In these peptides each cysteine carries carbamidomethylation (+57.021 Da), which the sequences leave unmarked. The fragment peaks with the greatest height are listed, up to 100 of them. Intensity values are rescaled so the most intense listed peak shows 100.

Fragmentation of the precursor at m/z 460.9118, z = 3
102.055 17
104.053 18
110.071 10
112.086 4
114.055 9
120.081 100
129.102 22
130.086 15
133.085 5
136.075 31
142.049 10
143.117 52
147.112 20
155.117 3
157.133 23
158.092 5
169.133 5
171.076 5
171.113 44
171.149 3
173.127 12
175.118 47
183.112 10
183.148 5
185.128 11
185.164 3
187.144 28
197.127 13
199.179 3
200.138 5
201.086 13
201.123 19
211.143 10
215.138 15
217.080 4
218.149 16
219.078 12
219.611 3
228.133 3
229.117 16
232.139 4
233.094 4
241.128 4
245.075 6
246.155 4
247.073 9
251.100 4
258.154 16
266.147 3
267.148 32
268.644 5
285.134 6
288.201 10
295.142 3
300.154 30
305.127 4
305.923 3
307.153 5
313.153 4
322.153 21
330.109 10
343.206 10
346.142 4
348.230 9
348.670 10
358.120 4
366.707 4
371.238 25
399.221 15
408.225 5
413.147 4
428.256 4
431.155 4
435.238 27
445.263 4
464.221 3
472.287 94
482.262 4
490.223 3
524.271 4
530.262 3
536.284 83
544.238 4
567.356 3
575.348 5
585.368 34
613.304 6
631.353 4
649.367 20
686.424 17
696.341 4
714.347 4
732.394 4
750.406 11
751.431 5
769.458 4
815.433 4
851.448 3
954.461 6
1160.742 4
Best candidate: VALDMTTLTIM[Oxidation]R
Probability: 99%
Runners-up: none
Modifications: oxidation on M11 | Precursor mass error: -1.2 ppm | Share of listed intensity explained: 44% | Bond coverage: 9 of 11 | Protein match: 26S proteasome regulatory subunit 10B (PSMC6, P62333) | Location: 98-109 | Species: Homo sapiens | Measured neutral mass: 1379.714 Da | Residues whose order the peaks leave open: V1-A2, L3-D4
Ions assigned: {"M immonium": 104.053, "R-NH3 immonium": 112.086, "a2+": 143.117, "y1-NH3+": 158.092, "b2+": 171.113, "y1+": 175.118, "y2-CH4SO+": 258.154, "y4++": 268.644, "int ALD": 300.154, "y2-NH3+": 305.127, "y2+": 322.153, "y6-H2O++": 366.707, "y3-CH4SO+": 371.238, "b4+": 399.221, "y3+": 435.238, "y4-CH4SO+": 472.287, "b5+": 530.262, "y4+": 536.284, "y5-CH4SO+": 585.368, "b6-H2O+": 613.304, "y5-H2O+": 631.353, "y5+": 649.367, "b7-H2O+": 714.347, "y6+": 750.406}

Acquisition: The sample comes from Homo sapiens. Sample conditions: material: colorectal tissue, microdissected cells (FFPE); clinical group: cancer. Digestion was done with trypsin. Fragmentation was carried out by HCD.